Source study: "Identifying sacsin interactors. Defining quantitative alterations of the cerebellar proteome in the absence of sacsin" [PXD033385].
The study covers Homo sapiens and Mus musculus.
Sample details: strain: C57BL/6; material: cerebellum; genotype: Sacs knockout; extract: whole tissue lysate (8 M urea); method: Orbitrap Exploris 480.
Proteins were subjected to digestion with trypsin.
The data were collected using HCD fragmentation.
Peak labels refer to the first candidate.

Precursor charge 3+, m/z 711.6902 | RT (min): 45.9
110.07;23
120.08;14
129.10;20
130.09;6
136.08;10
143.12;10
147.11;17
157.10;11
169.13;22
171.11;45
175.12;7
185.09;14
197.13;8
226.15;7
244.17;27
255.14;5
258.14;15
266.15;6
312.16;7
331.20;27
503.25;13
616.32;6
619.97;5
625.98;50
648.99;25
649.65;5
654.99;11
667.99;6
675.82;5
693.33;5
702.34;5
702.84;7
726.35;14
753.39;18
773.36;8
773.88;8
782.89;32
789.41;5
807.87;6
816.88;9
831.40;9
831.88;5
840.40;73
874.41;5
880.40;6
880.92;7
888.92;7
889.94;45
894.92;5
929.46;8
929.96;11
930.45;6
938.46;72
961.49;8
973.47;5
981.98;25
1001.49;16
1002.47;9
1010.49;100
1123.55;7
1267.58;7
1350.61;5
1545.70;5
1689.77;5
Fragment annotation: {"110.07": "immonium H", "129.10": "y1-H2O", "130.09": "y1-NH3", "136.08": "immonium Y", "143.12": "a2", "147.11": "y1", "157.10": "y3-H2O²⁺", "169.13": "internal PV-CO", "171.11": "b2", "185.09": "internal SP", "197.13": "internal PV", "226.15": "y2-H2O", "244.17": "y2", "258.14": "b3", "312.16": "internal PVD", "331.20": "y3", "503.25": "y5", "625.98": "y16³⁺", "654.99": "y17³⁺", "726.35": "y12²⁺", "753.39": "y7", "773.88": "y13-H2O²⁺", "782.89": "y13²⁺", "831.40": "y14-H2O²⁺", "831.88": "y14-NH3²⁺", "840.40": "y14²⁺", "889.94": "y15²⁺", "929.46": "y16-H2O²⁺", "929.96": "y16-H2O²⁺+i", "938.46": "y16²⁺", "973.47": "y17-NH3²⁺", "981.98": "y17²⁺", "1001.49": "y18-H2O²⁺", "1010.49": "y18²⁺"}
ID: IGSPVDLTYRYDHLGDSPK, confident
Molecular formula: C95H145N25O31; Precursor error: -2.4 ppm; Explained intensity: 79%; Organism: Mus musculus; Specificity: one end was not made by the enzyme